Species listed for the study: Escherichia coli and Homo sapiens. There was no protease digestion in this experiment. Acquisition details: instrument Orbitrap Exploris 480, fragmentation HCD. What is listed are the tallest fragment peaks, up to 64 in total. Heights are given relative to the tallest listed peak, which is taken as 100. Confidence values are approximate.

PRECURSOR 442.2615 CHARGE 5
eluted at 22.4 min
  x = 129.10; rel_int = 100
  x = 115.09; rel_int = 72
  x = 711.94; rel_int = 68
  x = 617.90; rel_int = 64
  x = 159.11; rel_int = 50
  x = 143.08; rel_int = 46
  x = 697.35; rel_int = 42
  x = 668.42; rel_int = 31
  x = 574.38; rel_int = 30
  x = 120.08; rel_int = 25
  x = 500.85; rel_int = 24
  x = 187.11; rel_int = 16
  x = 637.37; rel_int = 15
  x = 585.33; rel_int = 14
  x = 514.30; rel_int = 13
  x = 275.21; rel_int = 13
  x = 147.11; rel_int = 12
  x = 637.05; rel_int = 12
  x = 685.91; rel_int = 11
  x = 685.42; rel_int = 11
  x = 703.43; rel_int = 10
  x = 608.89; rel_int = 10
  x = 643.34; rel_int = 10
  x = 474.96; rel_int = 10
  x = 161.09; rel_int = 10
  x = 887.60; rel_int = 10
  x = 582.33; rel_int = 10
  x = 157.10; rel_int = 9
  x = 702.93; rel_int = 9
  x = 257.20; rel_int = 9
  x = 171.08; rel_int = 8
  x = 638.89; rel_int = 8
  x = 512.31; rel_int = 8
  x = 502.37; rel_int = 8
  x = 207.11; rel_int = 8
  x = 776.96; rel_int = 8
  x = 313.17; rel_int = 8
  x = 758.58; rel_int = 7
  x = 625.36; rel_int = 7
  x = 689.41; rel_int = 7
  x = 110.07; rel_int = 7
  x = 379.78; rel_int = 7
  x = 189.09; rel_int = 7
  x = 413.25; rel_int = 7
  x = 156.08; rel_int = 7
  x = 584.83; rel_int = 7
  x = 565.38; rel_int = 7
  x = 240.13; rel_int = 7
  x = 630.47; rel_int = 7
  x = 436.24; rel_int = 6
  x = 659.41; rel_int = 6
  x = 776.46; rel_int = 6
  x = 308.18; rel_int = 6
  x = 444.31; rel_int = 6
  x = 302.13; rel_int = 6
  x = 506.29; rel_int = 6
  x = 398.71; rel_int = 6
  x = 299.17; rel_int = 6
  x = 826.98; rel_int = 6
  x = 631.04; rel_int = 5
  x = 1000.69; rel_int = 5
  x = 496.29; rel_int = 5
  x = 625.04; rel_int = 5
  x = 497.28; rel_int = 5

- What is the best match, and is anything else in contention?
  AAGVKQTESTSFLEKKVKKK
Probability: 99%
Competing matches: n/a

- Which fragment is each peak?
  y1-18 129.10, a2 115.09, y12(2+) 711.94, y10(2+) 617.90, b2 143.08, y11(2+) 668.42, y9(2+) 574.38, imm F 120.08, y8(2+) 500.85, y2 275.21, y1 147.11, y16(3+) 637.05, y12-17(2+) 703.43, y10-18(2+) 608.89, y12(3+) 474.96, int(ST-28) 161.09, y7 887.60, int(GV) 157.10, y12-18(2+) 702.93, y2-18 257.20, int(ST-18) 171.08, y4 502.37, y13(2+) iso1 776.96, y6(2+) 379.78, int(ST) 189.09, int(GVKQ) 413.25, y9-18(2+) 565.38, y5 630.47, y11-18(2+) 659.41, y13(2+) 776.46, y7(2+) 444.31, b4 299.17, y14(2+) 826.98, y8 1000.69

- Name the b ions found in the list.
  b2 and b4.

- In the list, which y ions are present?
  y1, y2, y4, y5, y6, y7, y8, y9, y10, y11, y12, y13, y14 and y16.